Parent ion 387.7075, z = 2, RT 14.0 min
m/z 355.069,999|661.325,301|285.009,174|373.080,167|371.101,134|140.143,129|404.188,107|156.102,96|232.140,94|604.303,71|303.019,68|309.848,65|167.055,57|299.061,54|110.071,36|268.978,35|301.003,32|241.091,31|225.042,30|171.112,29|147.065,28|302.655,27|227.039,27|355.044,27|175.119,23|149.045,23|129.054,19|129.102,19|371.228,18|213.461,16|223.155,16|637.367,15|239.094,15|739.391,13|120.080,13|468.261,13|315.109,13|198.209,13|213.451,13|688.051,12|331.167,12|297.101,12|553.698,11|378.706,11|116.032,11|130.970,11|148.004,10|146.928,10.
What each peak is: y1 +R = 175.119, y2 +G = 232.140, y4 +GD = 404.188, y5 +K[+72.0211] = 604.303, y5^2+ = 302.655, y6 +G = 661.325, y6^2+ = 331.167, b2 +IG = 171.112, b3 +K[+72.0211] = 371.228, precursor-H2O^2+ = 378.706
Peptide matches: {"IGK[+72.0211]GDGR": "90%"}
Modified residues: lactylation on K3; Formula: C31H55N11O12; Precursor mass error: -3.5 ppm; Share of listed intensity explained: 22%; Backbone bonds with an ion: 5 of 6; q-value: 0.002; Protein match: ADP/ATP translocase (LOC113203461, A0A6J1S5C5); Observed mass: 773.400 Da; Peptide ends: one end was not made by the enzyme

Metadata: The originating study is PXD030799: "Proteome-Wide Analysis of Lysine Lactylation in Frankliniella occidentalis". Sample species: Frankliniella sp. BIOUG14947-G11. Survey of lysine lactylation across the proteome of the western flower thrips, a vector of plant viruses. Whole thrips proteins were digested and lactylated peptides were enriched with an anti-lactyllysine antibody; there are no experimental groups. The sample: material: whole insect; extract: anti-lactyllysine immunoaffinity enrichment. enzyme=trypsin. Acquisition: HCD on Q Exactive HF.